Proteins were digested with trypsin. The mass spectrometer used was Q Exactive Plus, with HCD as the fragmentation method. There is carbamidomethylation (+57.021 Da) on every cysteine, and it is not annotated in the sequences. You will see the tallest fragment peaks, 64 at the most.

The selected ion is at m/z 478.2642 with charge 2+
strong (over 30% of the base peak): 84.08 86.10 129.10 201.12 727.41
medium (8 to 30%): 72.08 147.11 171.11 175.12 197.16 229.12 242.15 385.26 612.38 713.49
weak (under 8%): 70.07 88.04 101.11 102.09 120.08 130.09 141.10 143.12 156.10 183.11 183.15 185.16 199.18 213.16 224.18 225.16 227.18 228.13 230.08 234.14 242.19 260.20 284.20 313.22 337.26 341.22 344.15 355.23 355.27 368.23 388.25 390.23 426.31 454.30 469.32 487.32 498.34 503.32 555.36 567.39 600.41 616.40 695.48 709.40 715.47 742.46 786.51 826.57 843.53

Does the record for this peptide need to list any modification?
No.

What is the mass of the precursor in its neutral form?
The neutral mass is 954.514 Da, from (m/z − 1.00728) × 2.

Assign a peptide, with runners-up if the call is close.
DLDGGLPIR
Chance of being right: 0.99
Also possible: n/a

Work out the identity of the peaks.
imm. P at 70.07, imm. L/I at 86.10, a1 at 88.04, y1 at 175.12, a2 at 201.12, internal GGL at 228.13, b2 at 229.12, internal DGG at 230.08, b3 at 344.15, y3-NH3 at 368.23, y3 at 385.26, y4 at 498.34, y5 at 555.36, y6 at 612.38, y7-H2O at 709.40, y7 at 727.41
Apparently also in the isolation window: LGAVIIGVSK, charge 2, m/z 478.81; its peaks: y1 at 147.11, b2 at 171.11, y2 at 234.14, b3 at 242.15, b4 at 341.22, y4 at 390.23, b5 at 454.30, y5 at 503.32, b6 at 567.39, y6 at 616.40, y7 at 715.47, y8 at 786.51, y9 at 843.53